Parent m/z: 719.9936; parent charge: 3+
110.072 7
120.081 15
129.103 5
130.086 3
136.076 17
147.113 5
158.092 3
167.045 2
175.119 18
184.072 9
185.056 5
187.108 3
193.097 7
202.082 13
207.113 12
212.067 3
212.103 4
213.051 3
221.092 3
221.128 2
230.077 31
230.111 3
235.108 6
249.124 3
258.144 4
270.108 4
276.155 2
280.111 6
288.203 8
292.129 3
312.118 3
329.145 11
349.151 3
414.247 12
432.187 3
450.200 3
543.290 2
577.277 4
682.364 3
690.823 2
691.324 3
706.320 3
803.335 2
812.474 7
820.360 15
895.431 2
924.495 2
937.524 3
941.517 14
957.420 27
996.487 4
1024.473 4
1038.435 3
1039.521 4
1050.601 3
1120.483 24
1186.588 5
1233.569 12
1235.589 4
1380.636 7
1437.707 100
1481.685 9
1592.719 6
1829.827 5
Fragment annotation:
m/z 175.12: y1 +R
m/z 288.20: y2 +L
m/z 577.28: y4 +C[+57.0215]E
m/z 706.32: y5 +E
m/z 820.36: y6 +N
m/z 957.42: y7 +H
m/z 1120.48: y8 +Y
m/z 1233.57: y9 +L
m/z 1380.64: y10 +F
m/z 690.82: y10(2+)
m/z 1481.69: y11 +T
m/z 1829.83: y14 +GYQ
m/z 230.08: b2 +ND
m/z 329.15: b3 +V
m/z 158.09: y1-NH3
m/z 803.34: y6-NH3
m/z 1592.72: y12-NH3
m/z 212.07: b2-H2O
m/z 213.05: b2-NH3
m/z 312.12: b3-NH3
m/z 202.08: a2
m/z 193.10: int GY-CO
m/z 221.09: int GY
m/z 221.13: int TF-CO
m/z 249.12: int TF
m/z 292.13: int YQ
m/z 349.15: int GYQ
m/z 450.20: int GYQT
m/z 110.07: immonium H
m/z 120.08: immonium F
m/z 136.08: immonium Y
m/z 691.32: y10(2+) 13C
ID: NDVGYQTFLYHNEC[+57.0215]ELR
Est. probability: 0.99
Modified residues: carbamidomethylation on C14
Chemical formula: C94H136N26O31S
Error: +0.2 ppm
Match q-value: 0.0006
Order not shown by the fragments: N1-D2, G4-Q6, C14-E15

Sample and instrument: Species listed for the study: Spodoptera frugiperda and Trichoplusia ni. Enzymatic digestion was performed using trypsin. The peak lists were processed by MaxQuant, which moves fragments of known charge to their 1+ m/z.